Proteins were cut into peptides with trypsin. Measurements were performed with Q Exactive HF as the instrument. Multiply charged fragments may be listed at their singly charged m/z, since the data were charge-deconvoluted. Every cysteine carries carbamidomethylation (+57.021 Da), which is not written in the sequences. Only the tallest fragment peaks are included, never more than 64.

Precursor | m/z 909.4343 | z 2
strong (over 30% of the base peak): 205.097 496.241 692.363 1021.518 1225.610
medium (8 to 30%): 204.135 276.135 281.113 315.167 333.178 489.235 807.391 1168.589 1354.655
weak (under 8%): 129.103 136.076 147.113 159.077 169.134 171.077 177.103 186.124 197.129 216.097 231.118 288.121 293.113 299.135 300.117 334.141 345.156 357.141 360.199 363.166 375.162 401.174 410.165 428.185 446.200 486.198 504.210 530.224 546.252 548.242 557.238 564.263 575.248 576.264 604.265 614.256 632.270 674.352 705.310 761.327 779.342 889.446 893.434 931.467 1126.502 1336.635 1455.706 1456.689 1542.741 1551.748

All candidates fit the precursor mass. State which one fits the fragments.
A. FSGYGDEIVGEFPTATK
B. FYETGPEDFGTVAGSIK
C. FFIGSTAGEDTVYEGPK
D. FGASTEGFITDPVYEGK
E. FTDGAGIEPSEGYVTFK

FGASTEGFITDPVYEGK, labeled D. Totals of matched b and y ions: 1 for A, 1 for B, 3 for C, 16 for D and 1 for E.

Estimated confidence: 0.99
Fragment annotation: y1-H2O = 129.103 | immonium Y = 136.076 | y1 = 147.113 | AS internal = 159.077 | PV-CO internal = 169.134 | a2 = 177.103 | y2-H2O = 186.124 | PV internal = 197.129 | y2 = 204.135 | b2 = 205.097 | GAS internal = 216.097 | b3 = 276.135 | TEG internal = 288.121 | YE internal = 293.113 | y3-H2O = 315.167 | y3 = 333.178 | EGF internal = 334.141 | b4-H2O = 345.156 | b4 = 363.166 | b5-H2O = 446.200 | PVYE internal = 489.235 | y4 = 496.241 | b6-H2O = 575.248 | b7-H2O = 632.270 | y6-H2O = 674.352 | y6 = 692.363 | b8-H2O = 779.342 | y7 = 807.391 | y9 = 1021.518 | b11 = 1126.502 | y10 = 1168.589 | y11 = 1225.610 | y12-H2O = 1336.635 | y12 = 1354.655 | y13 = 1455.706 | y14 = 1542.741